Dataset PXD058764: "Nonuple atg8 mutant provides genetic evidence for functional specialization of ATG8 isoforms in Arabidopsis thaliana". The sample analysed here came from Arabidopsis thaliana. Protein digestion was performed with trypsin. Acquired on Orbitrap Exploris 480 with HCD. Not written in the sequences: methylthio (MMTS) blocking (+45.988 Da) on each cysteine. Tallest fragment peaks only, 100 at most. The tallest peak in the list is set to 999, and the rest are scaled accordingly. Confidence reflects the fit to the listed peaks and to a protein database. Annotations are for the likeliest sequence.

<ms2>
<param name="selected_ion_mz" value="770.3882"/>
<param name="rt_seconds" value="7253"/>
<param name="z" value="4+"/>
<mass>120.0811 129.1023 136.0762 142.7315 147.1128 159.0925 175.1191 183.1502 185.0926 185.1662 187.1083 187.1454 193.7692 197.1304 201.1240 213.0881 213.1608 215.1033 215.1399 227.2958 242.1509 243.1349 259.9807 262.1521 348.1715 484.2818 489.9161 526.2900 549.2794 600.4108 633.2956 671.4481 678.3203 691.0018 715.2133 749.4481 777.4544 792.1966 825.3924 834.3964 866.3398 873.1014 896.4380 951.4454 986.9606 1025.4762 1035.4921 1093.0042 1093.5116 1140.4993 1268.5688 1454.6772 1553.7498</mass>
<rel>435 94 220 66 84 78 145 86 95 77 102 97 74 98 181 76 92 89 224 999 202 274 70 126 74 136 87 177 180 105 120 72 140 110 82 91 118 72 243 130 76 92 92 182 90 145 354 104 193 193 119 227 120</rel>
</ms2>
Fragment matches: 175.1191 y1 | 262.1521 y2 | 549.2794 y4 | 678.3203 y5 | 825.3924 y6 | 896.4380 y7 | 1025.4762 y8 | 1140.4993 y9 | 1454.6772 y11 | 1553.7498 y12 | 834.3964 y13(2+) | 951.4454 y15(2+) | 986.9606 y16(2+) | 1035.4921 y17(2+) | 1093.0042 y18(2+) | 243.1349 b2 | 484.2818 b4 | 777.4544 b7-H2O | 215.1399 a2 | 185.0926 internal DP-CO | 185.1662 internal IV-CO | 187.1083 internal VD-CO | 213.0881 internal DP | 213.1608 internal IV | 215.1033 internal VD | 242.1509 internal IQ | 526.2900 internal PTIVD | 120.0811 imm(F) | 159.0925 imm(W) | 1093.5116 y18(2+) iso1
Interpretation: EIIQPTIVDPASFNVWKDEAFETWSR
Match confidence: almost certain
Lower-ranked matches: -
Modified residues: none
Elemental formula: C142H208N34O43
Theoretical neutral mass: 3077.5135 Da
Mass error: +3.3 ppm
Neutral mass: 3077.524 Da
Order not fixed by the main ion series: E1-I2, I3-Q4, P5-V8, S12-F13, W16-K17, T23-W24